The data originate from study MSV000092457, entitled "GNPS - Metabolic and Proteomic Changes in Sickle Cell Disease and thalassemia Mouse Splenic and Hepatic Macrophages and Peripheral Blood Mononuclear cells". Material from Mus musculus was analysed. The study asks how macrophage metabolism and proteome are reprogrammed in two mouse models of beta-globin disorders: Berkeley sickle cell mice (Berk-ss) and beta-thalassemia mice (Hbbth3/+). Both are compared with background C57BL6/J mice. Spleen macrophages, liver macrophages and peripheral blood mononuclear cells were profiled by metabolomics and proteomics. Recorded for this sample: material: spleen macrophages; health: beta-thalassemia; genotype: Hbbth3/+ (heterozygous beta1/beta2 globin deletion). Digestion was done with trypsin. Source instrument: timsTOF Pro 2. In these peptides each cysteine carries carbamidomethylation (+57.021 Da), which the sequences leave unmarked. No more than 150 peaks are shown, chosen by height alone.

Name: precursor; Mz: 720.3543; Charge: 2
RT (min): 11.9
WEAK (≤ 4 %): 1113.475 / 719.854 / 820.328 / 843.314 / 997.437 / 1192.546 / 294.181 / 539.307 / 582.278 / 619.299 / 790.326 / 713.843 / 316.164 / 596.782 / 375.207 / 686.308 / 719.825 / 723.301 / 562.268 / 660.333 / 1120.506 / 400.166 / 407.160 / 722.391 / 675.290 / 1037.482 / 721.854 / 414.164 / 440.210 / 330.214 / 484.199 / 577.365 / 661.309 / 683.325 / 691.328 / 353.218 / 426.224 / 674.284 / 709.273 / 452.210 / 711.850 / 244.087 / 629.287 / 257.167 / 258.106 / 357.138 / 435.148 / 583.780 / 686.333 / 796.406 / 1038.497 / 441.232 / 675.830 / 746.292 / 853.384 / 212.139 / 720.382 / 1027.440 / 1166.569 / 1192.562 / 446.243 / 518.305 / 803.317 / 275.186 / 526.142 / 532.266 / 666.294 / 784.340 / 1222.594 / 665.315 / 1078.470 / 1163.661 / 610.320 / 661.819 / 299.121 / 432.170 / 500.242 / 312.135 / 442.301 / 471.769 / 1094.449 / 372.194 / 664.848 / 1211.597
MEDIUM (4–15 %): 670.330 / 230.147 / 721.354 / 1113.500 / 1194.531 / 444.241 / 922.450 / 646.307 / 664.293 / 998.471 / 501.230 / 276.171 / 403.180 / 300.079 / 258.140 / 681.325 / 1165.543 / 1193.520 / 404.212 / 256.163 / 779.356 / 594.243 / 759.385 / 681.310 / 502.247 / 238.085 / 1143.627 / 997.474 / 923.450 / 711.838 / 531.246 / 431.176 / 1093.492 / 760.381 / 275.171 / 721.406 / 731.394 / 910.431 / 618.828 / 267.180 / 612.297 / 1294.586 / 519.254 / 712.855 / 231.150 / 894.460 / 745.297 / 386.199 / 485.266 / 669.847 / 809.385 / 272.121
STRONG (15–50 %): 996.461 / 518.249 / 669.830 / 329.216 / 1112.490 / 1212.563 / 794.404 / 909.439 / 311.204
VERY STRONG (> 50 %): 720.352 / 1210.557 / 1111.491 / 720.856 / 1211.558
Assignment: TKVDSDLYNEQK
Estimated probability: 99%
Other candidates: none in contention
Mods: none
Molecular formula: C61H98N16O24
Error: +0.0 ppm
Intensity explained: 69%
Bond coverage: 10 of 11
Protein match: Interferon gamma inducible protein 47 (Ifi47, Q99M59)
Taxon: Mus musculus
Measured neutral mass: 1438.694 Da
Fragment annotation: b2-18 212.139, b2 230.147, b2+i 231.150, EQ internal 258.106, y2-17 258.140, y2 275.171, b3-18 311.204, b3 329.216, y3-18 386.199, y3 404.212, DSDL internal 431.176, b4 444.241, y4-18 500.242, y4-17 501.230, y4 518.249, y4+i 519.254, y10-18^2 596.782, b6-17 629.287, b6 646.307, y11-17^2 661.309, y5-17 664.293, y11^2 669.830, y11^2+i 670.330, y5 681.325, precursor-17^2 711.838, precursor^2 720.352, precursor^2+i 720.856, precursor^2+2i 721.354, precursor^2+3i 721.854, a7 731.394, b7 759.385, b7+i 760.381, y6 794.404, a8 894.460, y7 909.439, b8 922.450, b8+i 923.450, y8 996.461, y9-18 1093.492, y9-17 1094.449, y9 1111.491, y9+i 1112.490, y9+2i 1113.500, b10 1165.543, y10-18 1192.546, y10-17 1193.520, y10 1210.557, y10+i 1211.558, y10+2i 1212.563